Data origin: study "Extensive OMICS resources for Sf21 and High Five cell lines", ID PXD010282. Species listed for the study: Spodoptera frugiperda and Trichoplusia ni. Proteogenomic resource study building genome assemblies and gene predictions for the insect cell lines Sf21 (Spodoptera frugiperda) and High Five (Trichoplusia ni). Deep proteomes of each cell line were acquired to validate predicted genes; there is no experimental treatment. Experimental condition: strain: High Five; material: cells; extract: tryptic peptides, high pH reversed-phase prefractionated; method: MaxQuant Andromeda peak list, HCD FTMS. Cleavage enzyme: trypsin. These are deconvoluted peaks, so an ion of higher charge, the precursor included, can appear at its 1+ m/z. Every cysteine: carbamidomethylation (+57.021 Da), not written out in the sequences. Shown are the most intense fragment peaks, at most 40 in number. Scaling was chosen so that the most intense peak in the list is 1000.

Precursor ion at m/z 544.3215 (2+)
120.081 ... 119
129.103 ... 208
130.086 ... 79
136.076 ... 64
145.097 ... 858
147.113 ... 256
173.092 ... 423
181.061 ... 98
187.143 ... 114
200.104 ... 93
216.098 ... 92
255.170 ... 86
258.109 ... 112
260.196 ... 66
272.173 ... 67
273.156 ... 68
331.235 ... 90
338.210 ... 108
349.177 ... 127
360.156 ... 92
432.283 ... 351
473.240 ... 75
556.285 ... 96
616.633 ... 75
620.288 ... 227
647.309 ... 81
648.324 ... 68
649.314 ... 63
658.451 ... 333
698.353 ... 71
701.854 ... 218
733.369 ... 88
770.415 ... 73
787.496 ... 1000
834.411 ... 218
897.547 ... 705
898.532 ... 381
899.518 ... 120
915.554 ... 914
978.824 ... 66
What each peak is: y1-H2O = 129.103, y1-NH3 = 130.086, a2 = 145.097, y1 = 147.113, b2 = 173.092, internal AQ = 200.104, internal QE = 258.109, y2 = 260.196, a3 = 273.156, y3 = 331.235, y4 = 432.283, y6 = 658.451, y7 = 787.496, y8-H2O = 897.547, y8-NH3 = 898.532, y8 = 915.554
Candidates:
#1 TAQEILTALK, 99%
Precursor error: -0.0 ppm | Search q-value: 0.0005 | Observed mass: 1086.628 Da